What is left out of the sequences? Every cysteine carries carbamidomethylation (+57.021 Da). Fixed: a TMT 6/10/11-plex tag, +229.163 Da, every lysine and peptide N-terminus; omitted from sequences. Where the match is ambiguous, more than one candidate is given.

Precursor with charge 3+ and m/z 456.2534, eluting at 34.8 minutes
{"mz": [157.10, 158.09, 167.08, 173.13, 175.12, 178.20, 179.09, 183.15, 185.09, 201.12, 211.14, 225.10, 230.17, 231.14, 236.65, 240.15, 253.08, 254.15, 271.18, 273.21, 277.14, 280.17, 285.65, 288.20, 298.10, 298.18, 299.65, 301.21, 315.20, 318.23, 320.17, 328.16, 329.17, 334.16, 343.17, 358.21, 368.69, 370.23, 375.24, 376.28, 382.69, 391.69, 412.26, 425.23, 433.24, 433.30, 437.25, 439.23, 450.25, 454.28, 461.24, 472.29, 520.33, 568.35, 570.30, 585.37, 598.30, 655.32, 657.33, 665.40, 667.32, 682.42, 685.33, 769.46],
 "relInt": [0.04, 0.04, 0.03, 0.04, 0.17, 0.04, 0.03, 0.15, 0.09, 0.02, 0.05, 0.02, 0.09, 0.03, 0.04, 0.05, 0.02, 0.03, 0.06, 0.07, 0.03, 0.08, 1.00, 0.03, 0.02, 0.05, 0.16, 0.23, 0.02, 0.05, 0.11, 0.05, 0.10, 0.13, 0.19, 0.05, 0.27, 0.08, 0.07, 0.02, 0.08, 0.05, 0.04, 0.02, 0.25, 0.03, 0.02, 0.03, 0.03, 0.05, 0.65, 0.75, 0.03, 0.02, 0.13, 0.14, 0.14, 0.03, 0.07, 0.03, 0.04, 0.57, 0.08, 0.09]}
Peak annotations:
175.12 y1
288.20 y2
375.24 y3
472.29 y4
236.65 y4++
585.37 y5
682.42 y6
769.46 y7
301.21 b1
461.24 b2
598.30 b3
299.65 b3++
685.33 b4
343.17 b4++
391.69 b5++
158.09 y1-NH3
271.18 y2-NH3
358.21 y3-NH3
454.28 y4-H2O
568.35 y5-NH3
665.40 y6-NH3
667.32 b4-H2O
334.16 b4-H2O++
382.69 b5-H2O++
439.23 b6-H2O++
273.21 a1
433.24 a2
570.30 a3
657.33 a4
450.25 prec-H2O+++
157.10 int. SP-CO
167.08 int. SP-H2O
173.13 int. SI-CO
183.15 int. PL-CO
185.09 int. SP
201.12 int. SI
211.14 int. PL
225.10 int. HS
280.17 int. SPL-H2O
298.10 int. CH
298.18 int. SPL
230.17 intact tag
Peptide matches:
1. ACHSPLPSIR [confident, 99%]
PTMs: only the fixed ones
Monoisotopic mass: 1365.7390 Da
Matched intensity: 71%
Cleavages seen: 9 of 9
Species: Mus musculus
Cleavage: one end was not made by the enzyme
Order taken from the database: none

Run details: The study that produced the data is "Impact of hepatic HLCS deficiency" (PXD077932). The biological material was derived from Mus musculus. Recorded for this sample: run type: fraction series; material: liver; genotype: Hlcs floxed; time: 24 h fasted; tmt mix: eGFP-injected control and iCre-injected Hlcs liver knockout; fraction: 13. Protein digestion was performed with trypsin. Setup: Orbitrap Fusion Lumos, HCD.